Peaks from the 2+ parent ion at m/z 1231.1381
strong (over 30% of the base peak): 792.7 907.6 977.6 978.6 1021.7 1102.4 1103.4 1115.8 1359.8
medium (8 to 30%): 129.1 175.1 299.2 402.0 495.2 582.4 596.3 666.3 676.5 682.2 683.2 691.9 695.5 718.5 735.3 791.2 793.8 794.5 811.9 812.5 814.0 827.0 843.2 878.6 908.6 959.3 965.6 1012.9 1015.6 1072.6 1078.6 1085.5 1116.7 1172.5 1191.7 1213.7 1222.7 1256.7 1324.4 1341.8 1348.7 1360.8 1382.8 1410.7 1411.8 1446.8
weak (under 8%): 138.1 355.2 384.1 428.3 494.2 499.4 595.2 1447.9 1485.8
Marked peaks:
- 129.1: y1-18
- 499.4: b6-18
- 582.4: y5
- 695.5: y6
- 718.5: b8
- 977.6: y9
- 978.6: y9 iso1
- 1015.6: b11
- 1021.7: y20^2+
- 1078.6: y10
- 1085.5: b12-17
- 1102.4: b12
- 1103.4: b12 iso1
- 1115.8: y22^2+
- 1191.7: y11
- 1359.8: y13
- 1360.8: y13 iso1
- 1446.8: y14
- 1447.9: y14 iso1
Interpretation: GSSSTPNSPVTSPALTPGQINAHLK
Estimated probability: 90%
Modifications: none | Elemental formula: C105H173N31O37 | Calculated mass: 2460.2609 Da | Precursor error: +0.3 ppm | Share of listed intensity explained: 49% | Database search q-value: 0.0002 | Taxon: Mus musculus | Observed mass: 2460.262 Da | Order taken from the database: G1-S3, S4-T5, P6-S8, P9-T11, P13-A14, P17-Q19, N21-K25

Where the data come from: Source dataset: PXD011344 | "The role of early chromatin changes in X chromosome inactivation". Origin (species): Mus musculus. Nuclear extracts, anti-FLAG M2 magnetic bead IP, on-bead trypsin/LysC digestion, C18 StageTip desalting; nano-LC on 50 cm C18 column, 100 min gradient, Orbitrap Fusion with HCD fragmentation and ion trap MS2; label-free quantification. Recorded for this sample: strain: TX1072 female embryonic stem cell line or derived clone; material: embryonic stem cell nuclear extract; extract: anti-FLAG immunoprecipitation, on-bead digest. Cleavage enzyme: trypsin. Instrument: Orbitrap Fusion; fragmentation: HCD. Low-resolution MS/MS; allow 0.5 m/z on fragment masses.